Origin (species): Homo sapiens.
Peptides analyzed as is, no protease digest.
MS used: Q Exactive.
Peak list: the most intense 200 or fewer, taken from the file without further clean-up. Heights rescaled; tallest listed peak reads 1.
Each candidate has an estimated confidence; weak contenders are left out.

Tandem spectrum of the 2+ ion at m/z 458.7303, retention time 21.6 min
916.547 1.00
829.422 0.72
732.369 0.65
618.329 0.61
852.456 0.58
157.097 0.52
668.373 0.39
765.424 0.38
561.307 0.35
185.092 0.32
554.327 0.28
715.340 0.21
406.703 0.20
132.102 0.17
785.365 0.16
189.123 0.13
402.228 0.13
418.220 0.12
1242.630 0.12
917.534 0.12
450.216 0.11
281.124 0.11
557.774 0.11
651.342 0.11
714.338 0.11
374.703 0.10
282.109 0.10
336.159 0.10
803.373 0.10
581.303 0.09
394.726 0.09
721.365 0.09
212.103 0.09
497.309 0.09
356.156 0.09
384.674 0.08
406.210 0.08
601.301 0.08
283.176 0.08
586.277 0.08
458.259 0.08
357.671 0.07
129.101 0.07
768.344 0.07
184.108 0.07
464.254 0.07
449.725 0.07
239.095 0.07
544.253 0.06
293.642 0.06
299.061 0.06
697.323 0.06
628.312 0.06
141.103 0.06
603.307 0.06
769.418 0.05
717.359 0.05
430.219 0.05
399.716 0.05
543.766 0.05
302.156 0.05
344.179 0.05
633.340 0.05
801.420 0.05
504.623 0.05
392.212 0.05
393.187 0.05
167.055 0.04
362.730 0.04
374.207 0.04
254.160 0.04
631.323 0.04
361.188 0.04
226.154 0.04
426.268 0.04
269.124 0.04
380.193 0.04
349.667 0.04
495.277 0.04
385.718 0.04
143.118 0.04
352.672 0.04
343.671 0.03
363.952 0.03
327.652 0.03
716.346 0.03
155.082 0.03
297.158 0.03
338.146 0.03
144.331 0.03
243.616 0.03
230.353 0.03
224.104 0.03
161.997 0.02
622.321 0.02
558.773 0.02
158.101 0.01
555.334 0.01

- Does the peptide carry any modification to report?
  Yes, list oxidation on M7.

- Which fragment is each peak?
  132.102 is y1 | 189.123 is y2 | 336.159 is y3 | 464.254 is y4 | 561.307 is y5 | 618.329 is y6 | 732.369 is y7 | 829.422 is y8 | 185.092 is b2 | 356.156 is b4 | 581.303 is b6 | 785.365 is b8 | 393.187 is b8^2+ | 497.309 is y5-CH4SO | 554.327 is y6-CH4SO | 601.301 is y6-NH3 | 668.373 is y7-CH4SO | 715.340 is y7-NH3 | 765.424 is y8-CH4SO | 406.703 is y8-NH3^2+ | 281.124 is b3-H2O | 282.109 is b3-NH3 | 338.146 is b4-H2O | 721.365 is b8-CH4SO | 384.674 is b8-NH3^2+ | 157.097 is a2 | 449.725 is precursor-H2O^2+ | 450.216 is precursor-NH3^2+ | 155.082 is int GP | 184.108 is int PN-CO | 212.103 is int PN | 226.154 is int PK | 269.124 is int PNG | 283.176 is int GPK | 158.101 is a2 isotope | 555.334 is y6-CH4SO isotope | 716.346 is y7-NH3 isotope

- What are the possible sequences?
  SPNGPKM(+15.99)GL
How sure: 99%
Competing matches: n/a

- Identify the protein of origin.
  Melanoma-associated antigen E1 (MAGEE1, Q9HCI5), residues 575 to 583.

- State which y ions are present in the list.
  y1, y2, y3, y4, y5, y6, y7 and y8.

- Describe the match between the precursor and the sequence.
  Using the theoretical m/z of 458.7315, one obtains an error of -2.6 ppm.